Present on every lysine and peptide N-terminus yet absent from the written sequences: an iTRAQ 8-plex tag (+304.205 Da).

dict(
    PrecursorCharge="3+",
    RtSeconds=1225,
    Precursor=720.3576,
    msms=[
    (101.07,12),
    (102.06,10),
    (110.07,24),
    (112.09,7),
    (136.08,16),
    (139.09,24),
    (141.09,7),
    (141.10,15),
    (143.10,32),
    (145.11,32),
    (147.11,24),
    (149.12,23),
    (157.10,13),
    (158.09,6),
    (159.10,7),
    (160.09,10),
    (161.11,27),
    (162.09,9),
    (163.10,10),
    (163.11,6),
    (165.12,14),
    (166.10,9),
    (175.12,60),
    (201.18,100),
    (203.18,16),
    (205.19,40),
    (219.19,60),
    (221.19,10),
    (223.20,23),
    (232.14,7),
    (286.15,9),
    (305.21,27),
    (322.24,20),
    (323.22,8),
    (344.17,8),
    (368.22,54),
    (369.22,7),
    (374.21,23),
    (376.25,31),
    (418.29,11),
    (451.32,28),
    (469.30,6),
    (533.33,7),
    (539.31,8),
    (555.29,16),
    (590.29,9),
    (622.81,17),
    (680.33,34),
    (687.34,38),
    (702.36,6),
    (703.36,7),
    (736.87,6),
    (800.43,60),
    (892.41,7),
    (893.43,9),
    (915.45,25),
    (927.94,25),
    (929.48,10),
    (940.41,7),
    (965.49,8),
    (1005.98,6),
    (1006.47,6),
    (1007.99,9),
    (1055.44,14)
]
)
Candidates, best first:
  AYTGREFDDLPSEAQR [0.99]
Mods: only the fixed ones
Elemental formula: C86[13C]7H143N26[15N]O32
Error: -4.1 ppm
Backbone bonds with an ion: 8 of 15
Observed mass: 2158.051 Da
Residues the ladder does not order: T3-D8, S12-E13, A14-Q15
Fragment annotation:
175.12 y1+ +R
374.21 y3+ +AQ
590.29 y5+ +SE
687.34 y6+ +P
344.17 y6++
800.43 y7+ +L
915.45 y8+ +D
892.41 y15++
376.25 b1+ +A
539.31 b2+ +Y
622.81 b8++
680.33 b9++ +D
736.87 b10++ +L
893.43 b13++ +PSE
158.09 y1-NH3+
286.15 y2-NH3+
965.49 b6-NH3+
101.07 Imm-Q
102.06 Imm-E
112.09 Imm-R-NH3
136.08 Imm-Y
305.21 tag ion

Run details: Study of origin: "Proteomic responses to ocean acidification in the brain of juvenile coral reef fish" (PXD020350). The sample under study is from Acanthochromis polyacanthus. Sample details: material: whole brain; time: juvenile, 5 weeks old; extract: protein, tryptic peptides, SCX fractionated; mixed channels: control and elevated CO2 (short-term, long-term, inter-generational) for sensitive and tolerant parental phenotypes. Digested with trypsin. The experiment used Q Exactive HF as its mass spectrometer.